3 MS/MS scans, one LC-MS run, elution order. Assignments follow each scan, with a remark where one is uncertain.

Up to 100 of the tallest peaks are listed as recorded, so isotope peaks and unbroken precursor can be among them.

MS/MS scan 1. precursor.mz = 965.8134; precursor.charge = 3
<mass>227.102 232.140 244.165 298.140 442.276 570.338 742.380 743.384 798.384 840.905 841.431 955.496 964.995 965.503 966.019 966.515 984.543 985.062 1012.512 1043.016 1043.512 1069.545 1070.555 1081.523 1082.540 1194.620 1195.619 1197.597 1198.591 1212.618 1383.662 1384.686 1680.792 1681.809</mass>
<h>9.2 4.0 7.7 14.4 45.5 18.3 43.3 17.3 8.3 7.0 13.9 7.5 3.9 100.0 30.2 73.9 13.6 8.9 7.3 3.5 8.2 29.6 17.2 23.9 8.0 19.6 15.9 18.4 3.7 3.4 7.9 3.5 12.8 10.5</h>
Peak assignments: 232.140 -> y2 +GR; 442.276 -> y4 +PL; 570.338 -> y5 +Q; 742.380 -> y7 +GD; 955.496 -> y9 +NV; 1069.545 -> y10 +N; 1197.597 -> y11 +Q; 1383.662 -> y12 +W; 1680.792 -> y15 +PEA; 840.905 -> y15²⁺; 798.384 -> b7; 1012.512 -> b9 +TL; 1212.618 -> b11 +SL; 1081.523 -> b10-H2O; 1194.620 -> b11-H2O; 227.102 -> PE internal; 298.140 -> PEA internal; 743.384 -> y7 iso1; 1070.555 -> y10 iso1; 1195.619 -> b11-H2O iso1; 1198.591 -> y11 iso1; 1681.809 -> y15 iso1
Interpretation: GIHDFVETLSLPEAWQNNVGDQPLGR via the M+3 peak (0.90)
Monoisotopic mass: 2891.4202 Da; Matched intensity: 56%; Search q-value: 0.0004

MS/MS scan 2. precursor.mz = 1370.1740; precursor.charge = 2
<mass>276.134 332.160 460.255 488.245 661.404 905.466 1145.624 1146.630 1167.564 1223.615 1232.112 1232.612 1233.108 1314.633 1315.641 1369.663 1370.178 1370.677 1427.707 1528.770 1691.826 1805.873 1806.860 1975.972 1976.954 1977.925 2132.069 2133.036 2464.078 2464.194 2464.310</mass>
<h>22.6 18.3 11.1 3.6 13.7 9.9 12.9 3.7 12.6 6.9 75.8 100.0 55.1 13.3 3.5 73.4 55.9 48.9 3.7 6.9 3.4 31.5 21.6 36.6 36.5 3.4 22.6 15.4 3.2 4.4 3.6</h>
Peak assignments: 661.404 -> y6; 905.466 -> y8 +ED; 1167.564 -> y10 +FD; 1314.633 -> y11 +F; 1427.707 -> y12 +L; 1528.770 -> y13 +T; 1691.826 -> y14 +Y; 1805.873 -> y15 +N; 1975.972 -> y17 +GI; 2132.069 -> y19 +GV; 1232.112 -> y22²⁺ +PYA; 276.134 -> b2 +FQ; 332.160 -> PYA internal; 1232.612 -> y22²⁺ iso1; 1233.108 -> y22²⁺ iso2; 1315.641 -> y11 iso1
Interpretation: FQPYAGVGINYTLFFDEDLSSARK via the M+1 peak (0.90)
Monoisotopic mass: 2737.3388 Da; Matched intensity: 59%; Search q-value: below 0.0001

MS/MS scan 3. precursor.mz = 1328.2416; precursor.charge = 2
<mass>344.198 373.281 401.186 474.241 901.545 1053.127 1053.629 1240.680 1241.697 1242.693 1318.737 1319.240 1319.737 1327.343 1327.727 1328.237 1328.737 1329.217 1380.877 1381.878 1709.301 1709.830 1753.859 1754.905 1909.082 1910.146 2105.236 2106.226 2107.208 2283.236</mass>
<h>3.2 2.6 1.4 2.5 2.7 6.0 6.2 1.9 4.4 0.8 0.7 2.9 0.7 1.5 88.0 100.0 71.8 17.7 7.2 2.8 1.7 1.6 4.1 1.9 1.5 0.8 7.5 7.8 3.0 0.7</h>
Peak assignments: 373.281 -> y3 +ILK; 901.545 -> y8; 1380.877 -> y12; 2105.236 -> y19; 1053.127 -> y19²⁺; 401.186 -> b4-H2O; 1318.737 -> parent-H2O²⁺; 1319.240 -> parent-NH3²⁺; 1053.629 -> y19²⁺ iso1; 1319.737 -> parent-NH3²⁺ iso1; 1381.878 -> y12 iso1; 2106.226 -> y19 iso1
Interpretation: MLSSMPVGEITQPIRIPNGFIILK via the M+1 peak (0.60)

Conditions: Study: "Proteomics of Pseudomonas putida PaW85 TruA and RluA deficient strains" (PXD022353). The biological material was derived from Pseudomonas putida KT2440. Sample conditions: strain: PaW85 (KT2440 isogenic); material: whole cells; genotype: rluA deletion; medium: M9 glucose + casamino acids; time: mid-log phase. The protease used was trypsin. Source instrument: LTQ Orbitrap XL.